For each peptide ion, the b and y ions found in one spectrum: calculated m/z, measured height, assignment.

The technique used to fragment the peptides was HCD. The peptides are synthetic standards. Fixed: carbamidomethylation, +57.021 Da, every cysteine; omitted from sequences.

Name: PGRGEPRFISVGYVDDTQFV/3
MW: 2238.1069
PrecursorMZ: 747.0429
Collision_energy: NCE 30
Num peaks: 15
118.0863 5 y1
265.1547 48 y2
393.2133 2 y3
497.2467 12 b5
505.7802 3 b9++
549.2961 2 b10++
598.8304 9 b11++
627.3411 14 b12++
708.8727 45 b13++
758.4070 45 b14++
815.9205 39 b15++
873.4339 60 b16++
923.9578 20 b17++
987.9871 100 b18++
1061.5212 5 b19++

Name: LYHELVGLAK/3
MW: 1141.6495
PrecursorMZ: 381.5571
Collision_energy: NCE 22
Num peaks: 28
147.1128 12 y1
166.1206 2 y3++
194.6314 4 y4++
207.6104 1 b3++
218.1499 22 y2
244.1656 6 y5++
272.1317 3 b4++
277.1547 1 b2
300.7076 1 y6++
328.6738 7 b5++
331.2340 6 y3
378.2080 3 b6++
388.2554 100 y4
406.7187 1 b7++
414.2136 6 b3
433.7584 24 y8++
463.2607 1 b8++
487.3239 21 y5
498.7793 1 b9++
515.2900 91 y9++
543.2562 21 b4
600.4079 4 y6
656.3402 34 b5
729.4505 10 y7
755.4086 2 b6
812.4301 4 b7
866.5094 1 y8
925.5142 1 b8

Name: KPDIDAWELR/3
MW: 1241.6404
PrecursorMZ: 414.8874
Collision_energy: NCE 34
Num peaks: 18
144.6051 1 y2++
171.0946 1 b3++
175.1190 59 y1
209.1264 2 y3++
226.1550 9 b2
285.1501 1 b5++
288.2030 100 y2
302.1661 2 y4++
337.6847 1 y5++
341.1819 10 b3
395.1981 1 y6++
417.2456 87 y3
454.2660 12 b4
569.2930 23 b5
603.3250 26 y4
640.3301 26 b6
674.3621 6 y5
826.4094 3 b7

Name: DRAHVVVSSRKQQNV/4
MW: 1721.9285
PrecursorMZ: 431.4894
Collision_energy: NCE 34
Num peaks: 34
118.0863 10 y1
232.1292 3 y2
240.6193 33 b4++
272.1353 2 b2
290.1535 40 b5++
339.6877 32 b6++
343.1725 5 b3
349.1965 1 y9+++
360.1878 1 y3
369.8721 3 b10+++
389.2219 10 b7++
412.5704 1 b11+++
430.2408 2 y7++
432.7379 2 b8++
455.2566 6 b12+++
460.9284 5 y12+++
473.7569 13 y8++
476.2540 1 b9++
480.2314 100 b4
497.9428 8 b13+++
523.2911 27 y9++
535.9571 4 b14+++
554.3045 3 b10++
572.8253 21 y10++
579.2997 22 b5
618.3520 2 b11++
622.3595 3 y11++
678.3682 7 b6
682.3813 2 b12++
690.8890 1 y12++
746.4106 2 b13++
777.4366 1 b7
946.5065 4 y8
1045.5748 1 y9

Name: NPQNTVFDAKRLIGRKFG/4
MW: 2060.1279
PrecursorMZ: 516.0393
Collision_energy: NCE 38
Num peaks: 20
212.1030 4 b2
223.1077 6 y2
340.1616 7 b3
351.2027 3 y3
382.5804 20 y10+++
420.9227 2 y11+++
454.2045 3 b4
469.9455 12 y12+++
473.8009 6 y8++
537.8484 8 y9++
555.2521 6 b5
564.3253 7 y5
573.3669 51 y10++
630.8804 57 y11++
677.4093 5 y6
704.4146 100 y12++
753.9488 13 y13++
790.4934 5 y7
804.4727 6 y14++
861.4941 2 y15++